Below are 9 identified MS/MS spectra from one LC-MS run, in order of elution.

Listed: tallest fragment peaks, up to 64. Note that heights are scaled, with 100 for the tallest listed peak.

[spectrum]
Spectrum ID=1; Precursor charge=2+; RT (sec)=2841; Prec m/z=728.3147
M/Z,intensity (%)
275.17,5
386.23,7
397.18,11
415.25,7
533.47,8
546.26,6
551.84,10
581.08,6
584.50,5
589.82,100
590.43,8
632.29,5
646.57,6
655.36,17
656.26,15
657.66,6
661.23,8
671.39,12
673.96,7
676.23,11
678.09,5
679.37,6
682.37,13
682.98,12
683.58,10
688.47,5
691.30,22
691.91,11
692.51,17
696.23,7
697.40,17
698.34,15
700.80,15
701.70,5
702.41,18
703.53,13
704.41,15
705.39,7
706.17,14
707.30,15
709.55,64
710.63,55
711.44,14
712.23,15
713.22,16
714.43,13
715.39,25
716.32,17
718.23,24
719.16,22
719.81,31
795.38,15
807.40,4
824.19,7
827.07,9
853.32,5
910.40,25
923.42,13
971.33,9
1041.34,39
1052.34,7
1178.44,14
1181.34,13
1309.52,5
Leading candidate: NYHMDYVEEQK
Probability: 99%
Calculated mass: 1454.6136 Da
Protein: DNA mismatch repair protein MSH3 (MSH3, P25336)
Precursor neutral mass: 1454.615 Da
Peak labels: y2+ (275.17), y3-H2O+ (386.23), b3-H2O+ (397.18), b3+ (415.25), y4+ (533.47), b4+ (546.26), y9++ (589.82), y5+ (632.29), b10++ (655.36), b5+ (661.23), y10++ (671.39), y6+ (795.38), b6-NH3+ (807.40), b6+ (824.19), y7+ (910.40), b7+ (923.42), y8+ (1041.34), b8+ (1052.34), y9+ (1178.44), b9+ (1181.34), b10+ (1309.52)

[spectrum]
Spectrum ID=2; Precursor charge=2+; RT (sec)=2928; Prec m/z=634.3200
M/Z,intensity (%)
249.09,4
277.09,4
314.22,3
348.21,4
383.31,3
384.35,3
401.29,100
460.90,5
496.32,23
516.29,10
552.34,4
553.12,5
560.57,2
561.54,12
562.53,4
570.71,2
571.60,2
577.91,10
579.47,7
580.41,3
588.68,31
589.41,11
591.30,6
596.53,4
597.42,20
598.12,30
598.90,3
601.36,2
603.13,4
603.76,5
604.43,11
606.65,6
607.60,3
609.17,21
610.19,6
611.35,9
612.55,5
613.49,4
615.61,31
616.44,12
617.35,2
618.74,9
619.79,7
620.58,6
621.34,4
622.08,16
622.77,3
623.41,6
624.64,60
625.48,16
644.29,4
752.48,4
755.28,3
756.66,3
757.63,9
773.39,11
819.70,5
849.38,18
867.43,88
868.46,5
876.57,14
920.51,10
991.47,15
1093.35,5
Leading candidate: IYAFEKDPER
Probability: 99%
Calculated mass: 1266.6245 Da
Protein: 25S rRNA (cytosine(2278)-C(5))-methyltransferase (RCM1, P53972)
Precursor neutral mass: 1266.625 Da
Peak labels: b2+ (277.09), b3+ (348.21), y3-H2O+ (383.31), y3+ (401.29), y7++ (460.90), y8++ (496.32), y4+ (516.29), y9++ (577.91), y5+ (644.29), b6+ (752.48), y6+ (773.39), b7-H2O+ (849.38), b7+ (867.43), b7+ 13C (868.46), y7+ (920.51), y8+ (991.47)

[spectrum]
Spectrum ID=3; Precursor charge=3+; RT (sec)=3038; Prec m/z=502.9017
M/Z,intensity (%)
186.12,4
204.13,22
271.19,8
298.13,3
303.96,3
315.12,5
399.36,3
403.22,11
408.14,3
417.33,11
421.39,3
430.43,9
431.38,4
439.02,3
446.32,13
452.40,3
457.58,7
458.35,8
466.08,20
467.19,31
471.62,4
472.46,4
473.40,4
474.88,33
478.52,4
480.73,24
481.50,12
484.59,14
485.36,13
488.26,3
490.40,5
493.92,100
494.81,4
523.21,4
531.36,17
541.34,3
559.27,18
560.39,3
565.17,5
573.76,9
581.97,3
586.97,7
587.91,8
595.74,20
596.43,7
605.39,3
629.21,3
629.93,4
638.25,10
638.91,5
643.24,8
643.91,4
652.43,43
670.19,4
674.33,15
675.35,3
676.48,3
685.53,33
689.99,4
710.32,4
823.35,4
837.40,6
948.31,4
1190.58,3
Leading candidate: HC[Carbamidomethyl]KDEYDILEGK
Probability: 99%
Calculated mass: 1505.6820 Da
Protein: Cu(2+) suppressing and bleomycin sensitive protein 1 (CUB1, Q08977)
Precursor neutral mass: 1505.683 Da
Peak labels: y2-H2O+ (186.12), y2+ (204.13), b2+ (298.13), y3-H2O+ (315.12), b6++ (417.33), y4+ (446.32), b7-H2O++ or b7-NH3++ (466.08), b7++ (474.88), b4-H2O+ (523.21), b8++ (531.36), y5+ (559.27), y5+ 13C (560.39), b9++ (587.91), y10++ (605.39), b10++ (652.43), b5+ (670.19), y6+ (674.33), y6+ 13C (675.35), y11++ (685.53), y7+ (837.40), b7+ (948.31)

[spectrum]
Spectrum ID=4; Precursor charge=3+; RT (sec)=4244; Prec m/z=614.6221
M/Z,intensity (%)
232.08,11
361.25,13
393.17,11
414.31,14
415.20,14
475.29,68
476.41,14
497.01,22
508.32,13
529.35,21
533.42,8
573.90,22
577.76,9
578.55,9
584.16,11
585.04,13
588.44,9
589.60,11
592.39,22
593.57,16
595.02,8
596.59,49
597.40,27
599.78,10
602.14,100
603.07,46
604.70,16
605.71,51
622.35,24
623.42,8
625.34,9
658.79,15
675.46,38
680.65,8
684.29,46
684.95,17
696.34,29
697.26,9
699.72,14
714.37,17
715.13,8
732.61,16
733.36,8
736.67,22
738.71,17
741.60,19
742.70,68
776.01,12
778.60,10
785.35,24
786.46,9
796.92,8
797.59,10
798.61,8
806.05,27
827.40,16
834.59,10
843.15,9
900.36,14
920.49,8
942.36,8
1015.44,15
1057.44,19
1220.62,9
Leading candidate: KGTQPLAMDDYFNEGR
Probability: 99%
Calculated mass: 1840.8414 Da
Protein: GRASP65 homolog protein 1 (GRH1, Q04410)
Precursor neutral mass: 1840.844 Da
Peak labels: y2+ (232.08), y3+ (361.25), y6++ (393.17), b8++ (414.31), y4+ (475.29), y4+ 13C (476.41), y8++ (508.32), b10++ (529.35), y9++ (573.90), b11-H2O++ or b11-NH3++ (602.14), y5+ (622.35), y5+ 13C (623.42), b6+ (625.34), b12-H2O++ (675.46), b12++ (684.29), b7+ (696.34), b7+ 13C (697.26), y12++ (714.37), b13++ (741.60), y13++ (778.60), y6+ (785.35), y6+ 13C (786.46), b14-H2O++ (796.92), b14++ (806.05), b8+ (827.40), b15++ (834.59), y7+ (900.36), b9+ (942.36), y8+ (1015.44), b10+ (1057.44), b11+ (1220.62)

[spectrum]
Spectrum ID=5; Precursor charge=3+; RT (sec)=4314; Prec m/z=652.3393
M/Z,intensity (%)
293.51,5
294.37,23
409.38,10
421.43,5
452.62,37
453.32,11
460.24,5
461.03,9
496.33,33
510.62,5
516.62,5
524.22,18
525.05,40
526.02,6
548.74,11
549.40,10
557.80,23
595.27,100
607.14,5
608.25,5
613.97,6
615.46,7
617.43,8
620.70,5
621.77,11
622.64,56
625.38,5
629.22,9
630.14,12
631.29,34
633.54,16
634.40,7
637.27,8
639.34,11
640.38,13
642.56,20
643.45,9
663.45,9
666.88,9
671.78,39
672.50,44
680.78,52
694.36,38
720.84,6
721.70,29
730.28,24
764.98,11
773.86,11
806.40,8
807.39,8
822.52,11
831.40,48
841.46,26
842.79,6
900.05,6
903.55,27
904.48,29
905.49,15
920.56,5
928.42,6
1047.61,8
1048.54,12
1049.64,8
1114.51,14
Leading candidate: IKELEEYIKDTELGM[Oxidation]K
Probability: 90%
Calculated mass: 1953.9969 Da
Protein: Kinesin-like protein KAR3 (KAR3, P17119)
Precursor neutral mass: 1953.996 Da
Peak labels: y2+ (294.37), b10+++ (421.43), b7++ (453.32), y8-H2O++ (460.24), b5-H2O+ (595.27), b10-H2O++ (622.64), b10++ (631.29), y11++ (671.78), y6+ (694.36), b14-H2O++ (822.52), b14++ (831.40), y8-NH3+ (920.56)

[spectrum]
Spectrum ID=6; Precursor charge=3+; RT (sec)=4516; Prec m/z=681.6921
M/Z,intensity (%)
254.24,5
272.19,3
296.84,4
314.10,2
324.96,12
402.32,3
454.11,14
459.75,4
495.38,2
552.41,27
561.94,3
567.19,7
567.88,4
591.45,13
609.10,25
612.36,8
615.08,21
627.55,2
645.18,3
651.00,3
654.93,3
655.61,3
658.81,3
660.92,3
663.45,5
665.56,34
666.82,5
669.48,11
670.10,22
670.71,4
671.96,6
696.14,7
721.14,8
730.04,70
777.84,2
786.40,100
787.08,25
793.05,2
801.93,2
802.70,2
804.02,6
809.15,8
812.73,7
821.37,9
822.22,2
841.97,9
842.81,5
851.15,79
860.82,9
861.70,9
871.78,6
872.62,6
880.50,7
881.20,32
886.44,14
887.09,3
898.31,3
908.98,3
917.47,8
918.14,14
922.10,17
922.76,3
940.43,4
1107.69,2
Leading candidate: EAAAELELLNADHQHILR
Probability: 99%
Calculated mass: 2042.0545 Da
Protein: DNA-directed RNA polymerase III subunit RPC4 (RPC53, P25441)
Precursor neutral mass: 2042.054 Da
Peak labels: b3+ (272.19), b5-H2O+ (454.11), y9++ (552.41), y15+++ (591.45), y10++ (609.10), y16+++ (615.08), y11++ (665.56), y12-H2O++ (721.14), y12++ (730.04), y13++ (786.40), y14-H2O++ (841.97), y14++ (851.15), y15++ (886.44), y16++ (922.10), b9+ (940.43)

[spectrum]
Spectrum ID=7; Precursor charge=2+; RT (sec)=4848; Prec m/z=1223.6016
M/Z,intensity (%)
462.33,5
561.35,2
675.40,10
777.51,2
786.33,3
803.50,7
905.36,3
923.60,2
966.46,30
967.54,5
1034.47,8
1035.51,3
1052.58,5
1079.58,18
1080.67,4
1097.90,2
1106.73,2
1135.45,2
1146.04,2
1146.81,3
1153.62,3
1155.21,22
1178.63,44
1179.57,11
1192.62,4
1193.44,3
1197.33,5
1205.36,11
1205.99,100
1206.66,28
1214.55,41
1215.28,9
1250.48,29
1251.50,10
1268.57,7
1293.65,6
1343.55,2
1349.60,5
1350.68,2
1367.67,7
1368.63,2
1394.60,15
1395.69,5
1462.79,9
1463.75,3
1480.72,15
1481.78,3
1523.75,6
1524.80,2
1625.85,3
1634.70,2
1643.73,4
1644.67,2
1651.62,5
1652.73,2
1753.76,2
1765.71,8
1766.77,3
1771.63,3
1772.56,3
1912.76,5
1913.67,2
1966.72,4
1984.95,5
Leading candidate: HPVVTFNQETDVIYQNVSAER
Probability: 99%
Calculated mass: 2445.1925 Da
Protein: Glucose-6-phosphate 1-epimerase (YMR099C, Q03161)
Precursor neutral mass: 2445.189 Da
Peak labels: y4+ (462.33), y5+ (561.35), y6+ (675.40), b7-H2O+ (777.51), y7-NH3+ (786.33), y7+ (803.50), b8-H2O+ (905.36), b8+ (923.60), y8+ (966.46), y8+ 13C (967.54), b9-H2O+ (1034.47), b9+ (1052.58), y9+ (1079.58), y9+ 13C (1080.67), y19++ (1106.73), b10-H2O+ (1135.45), y20-H2O++ (1146.04), b10+ (1153.62), y20++ (1155.21), y10+ (1178.63), y10+ 13C (1179.57), prec-H2O++ (1214.55), b11-H2O+ (1250.48), b11-H2O+ 13C (1251.50), b11+ (1268.57), y11+ (1293.65), b12-H2O+ (1349.60), b12+ (1367.67), b12+ 13C (1368.63), y12+ (1394.60), y12+ 13C (1395.69), b13-H2O+ (1462.79), b13+ (1480.72), b13+ 13C (1481.78), y13+ (1523.75), y13+ 13C (1524.80), b14-H2O+ (1625.85), y14-NH3+ (1634.70), b14+ (1643.73), b14+ 13C (1644.67), b15-H2O+ (1753.76), y15+ (1765.71), y15+ 13C (1766.77), y16+ (1912.76), y16+ 13C (1913.67), b17+ (1984.95)

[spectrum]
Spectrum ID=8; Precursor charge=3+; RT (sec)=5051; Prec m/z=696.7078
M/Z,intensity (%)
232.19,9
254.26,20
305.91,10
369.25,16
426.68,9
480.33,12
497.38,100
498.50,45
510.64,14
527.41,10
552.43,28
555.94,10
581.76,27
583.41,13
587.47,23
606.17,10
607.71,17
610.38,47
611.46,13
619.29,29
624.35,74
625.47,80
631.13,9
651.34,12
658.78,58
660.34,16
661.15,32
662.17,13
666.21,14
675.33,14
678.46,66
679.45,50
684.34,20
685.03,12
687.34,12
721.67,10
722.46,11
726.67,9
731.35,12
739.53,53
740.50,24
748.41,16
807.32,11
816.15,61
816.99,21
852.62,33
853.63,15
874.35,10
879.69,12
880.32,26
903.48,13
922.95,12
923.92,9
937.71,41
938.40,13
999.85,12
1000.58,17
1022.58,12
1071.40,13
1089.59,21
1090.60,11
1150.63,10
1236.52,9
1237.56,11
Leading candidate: DVDKSESLSQFLEIPRPK
Probability: 90%
Calculated mass: 2087.0899 Da
Protein: Factor arrest protein 11 (FAR11, P53917)
Precursor neutral mass: 2087.102 Da
Peak labels: y5++ (305.91), y4-NH3+ (480.33), y4+ (497.38), y4+ 13C (498.50), b5-H2O+ (527.41), y5+ (610.38), y5+ 13C (611.46), y16+++ (625.47), y17+++ (658.78), b12++ (675.33), y6-NH3+ (722.46), y6+ (739.53), y6+ 13C (740.50), y14++ (816.15), y7+ (852.62), y7+ 13C (853.63), b8+ (874.35), y15++ (880.32), b16++ (922.95), y16++ (937.71), b10+ (1089.59), b10+ 13C (1090.60)

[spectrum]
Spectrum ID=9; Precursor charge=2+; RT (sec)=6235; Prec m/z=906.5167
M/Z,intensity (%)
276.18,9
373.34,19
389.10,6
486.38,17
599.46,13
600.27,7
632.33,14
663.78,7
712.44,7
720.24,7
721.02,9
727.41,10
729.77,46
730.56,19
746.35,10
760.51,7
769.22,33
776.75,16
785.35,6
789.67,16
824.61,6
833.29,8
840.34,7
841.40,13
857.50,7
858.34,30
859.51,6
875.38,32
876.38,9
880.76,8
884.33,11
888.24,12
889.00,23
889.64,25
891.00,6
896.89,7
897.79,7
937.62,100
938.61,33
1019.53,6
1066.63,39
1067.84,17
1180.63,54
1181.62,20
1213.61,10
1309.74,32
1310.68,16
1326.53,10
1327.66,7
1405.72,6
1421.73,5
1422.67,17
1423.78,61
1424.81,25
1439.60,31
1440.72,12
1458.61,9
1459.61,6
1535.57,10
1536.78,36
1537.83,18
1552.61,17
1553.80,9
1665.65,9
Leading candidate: FQINENEPLQLIILK
Probability: 99%
Calculated mass: 1811.0193 Da
Protein: Calcipressin-like protein (RCN1, P36054)
Precursor neutral mass: 1811.019 Da
Peak labels: b2+ (276.18), y3+ (373.34), b3+ (389.10), y4+ (486.38), y5+ (599.46), b5+ (632.33), y12++ (712.44), y6+ (727.41), b6+ (746.35), y13++ (769.22), y14++ (833.29), b7-H2O+ (857.50), b7-NH3+ (858.34), b7-NH3+ 13C (859.51), b7+ (875.38), b7+ 13C (876.38), y8+ (937.62), y8+ 13C (938.61), y9+ (1066.63), y10+ (1180.63), y10+ 13C (1181.62), b10+ (1213.61), y11+ (1309.74), y11+ 13C (1310.68), b11+ (1326.53), b11+ 13C (1327.66), y12-H2O+ (1405.72), b12-H2O+ (1421.73), b12-NH3+ (1422.67), y12+ (1423.78), y12+ 13C (1424.81), b12+ (1439.60), b12+ 13C (1440.72), y13+ (1536.78), y13+ 13C (1537.83), b13+ (1552.61), b13+ 13C (1553.80), b14+ (1665.65)

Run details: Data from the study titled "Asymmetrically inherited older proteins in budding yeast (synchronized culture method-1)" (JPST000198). Sample: Saccharomyces cerevisiae. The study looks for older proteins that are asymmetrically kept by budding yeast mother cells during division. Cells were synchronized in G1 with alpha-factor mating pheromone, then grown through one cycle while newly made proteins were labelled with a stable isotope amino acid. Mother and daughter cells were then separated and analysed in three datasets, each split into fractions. Recorded for this sample: material: daughter cells; treatment: alpha-factor synchronization; time: one cell cycle after G1 release; fraction: fraction 5. The peptides come from proteins digested with trypsin. The instrument in this experiment was LTQ Orbitrap. MS2 resolution: low (0.5 m/z tolerance).